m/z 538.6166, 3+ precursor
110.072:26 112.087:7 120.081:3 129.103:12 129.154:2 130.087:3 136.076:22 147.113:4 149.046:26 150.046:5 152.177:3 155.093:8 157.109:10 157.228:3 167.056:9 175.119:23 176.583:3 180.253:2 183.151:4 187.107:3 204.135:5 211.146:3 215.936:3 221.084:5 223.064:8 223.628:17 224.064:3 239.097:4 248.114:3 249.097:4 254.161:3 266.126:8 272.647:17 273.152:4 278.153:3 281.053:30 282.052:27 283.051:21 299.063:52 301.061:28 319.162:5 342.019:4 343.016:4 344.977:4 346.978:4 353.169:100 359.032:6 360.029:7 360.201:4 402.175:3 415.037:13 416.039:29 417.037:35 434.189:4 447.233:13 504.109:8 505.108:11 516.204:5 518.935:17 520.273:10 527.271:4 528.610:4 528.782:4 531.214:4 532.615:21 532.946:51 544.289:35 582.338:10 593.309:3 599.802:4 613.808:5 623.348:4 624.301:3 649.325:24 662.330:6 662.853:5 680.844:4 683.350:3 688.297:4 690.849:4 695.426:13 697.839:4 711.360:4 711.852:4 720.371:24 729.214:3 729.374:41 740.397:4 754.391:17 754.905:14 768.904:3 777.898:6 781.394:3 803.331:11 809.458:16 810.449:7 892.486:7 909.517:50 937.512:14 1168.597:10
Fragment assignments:
175.119 y1 +R
223.628 y3++ +RD
353.169 y6++ +SGD
624.301 y11++
680.844 y12++ +L
729.374 y13++ +P
254.161 b2 +RP
582.338 b5 +LQS
695.426 b6 +L
909.517 b8 +VD
1168.597 b11 +SGD
662.853 b12++ +R
720.371 b13++ +D
157.109 y1-H2O
688.297 y6-NH3
803.331 y7-NH3
892.486 b8-NH3
711.360 b13-H2O++
711.852 b13-NH3++
532.615 precursor-H2O+++
532.946 precursor-NH3+++
112.087 imm(R-NH3)
Top hit: RPLQSLVDSGDRDR
ID confidence: 99%
Modifications: none | Molecular formula: C65H112N24O24 | Theoretical neutral mass: 1612.8281 Da | Mass error: -0.1 ppm | Share of listed intensity explained: 36% | Bonds covered: 9 of 13 | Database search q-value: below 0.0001 | Protein match: t-SNARE VTI1 (VTI1, Q04338) | Position in protein: 89-102 | Species: Saccharomyces cerevisiae | Neutral mass: 1612.828 Da | Order taken from the database: Q4-S5, V7-D8, S9-D11

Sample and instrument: The sample under study is from Saccharomyces cerevisiae. Conditions of this sample: material: mitochondria; method: Orbitrap Exploris 480, DDA positive mode. The enzyme used for digestion was trypsin.